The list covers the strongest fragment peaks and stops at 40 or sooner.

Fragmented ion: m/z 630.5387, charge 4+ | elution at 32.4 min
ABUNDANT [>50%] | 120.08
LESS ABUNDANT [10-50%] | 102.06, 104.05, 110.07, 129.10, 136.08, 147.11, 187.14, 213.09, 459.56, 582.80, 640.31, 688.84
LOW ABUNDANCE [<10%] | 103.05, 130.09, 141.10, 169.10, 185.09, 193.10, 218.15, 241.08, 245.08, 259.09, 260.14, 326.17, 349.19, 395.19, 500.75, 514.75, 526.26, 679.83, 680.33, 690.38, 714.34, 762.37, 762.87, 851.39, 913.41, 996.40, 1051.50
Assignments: y1 +K 147.11 | y2 +A 218.15 | y3 +M 349.19 | y6 +NNH 714.34 | y7 +H 851.39 | y9 +SL 1051.50 | y9^2+ 526.26 | y10^2+ +L 582.80 | y11^2+ +D 640.31 | y12^2+ +P 688.84 | y12^3+ 459.56 | y13^2+ +F 762.37 | b2 +MK 260.14 | b8 996.40 | y1-H2O 129.10 | y1-NH3 130.09 | y12-H2O^2+ 679.83 | PD-CO internal 185.09 | PD internal 213.09 | EE-H2O internal 241.08 | DE internal 245.08 | EE internal 259.09 | PDL internal 326.17 | E immonium 102.06 | M immonium 104.05 | H immonium 110.07 | F immonium 120.08 | y12-H2O^2+ M+1 680.33 | y13^2+ M+1 762.87
Best hit: MKFSDEEEFPDLSLHNNHMAK (high, 99%)
Mods: none
Chemical formula: C109H163N29O36S2
Calculated mass: 2518.1257 Da
Mass error: -0.0 ppm
Intensity explained: 84%
Cleavages seen: 11 of 20
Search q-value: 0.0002
Protein's organism: Salmo salar

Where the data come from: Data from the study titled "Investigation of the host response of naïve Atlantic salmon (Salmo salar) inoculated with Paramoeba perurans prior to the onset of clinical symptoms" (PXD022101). Taxonomy: Salmo salar. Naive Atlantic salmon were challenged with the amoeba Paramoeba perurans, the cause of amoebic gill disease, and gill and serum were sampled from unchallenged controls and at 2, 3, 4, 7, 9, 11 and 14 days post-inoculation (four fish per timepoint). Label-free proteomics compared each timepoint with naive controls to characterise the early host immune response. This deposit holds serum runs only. Sample conditions: material: blood serum. Digest: trypsin. The spectra come from Q Exactive, and fragmentation was by HCD.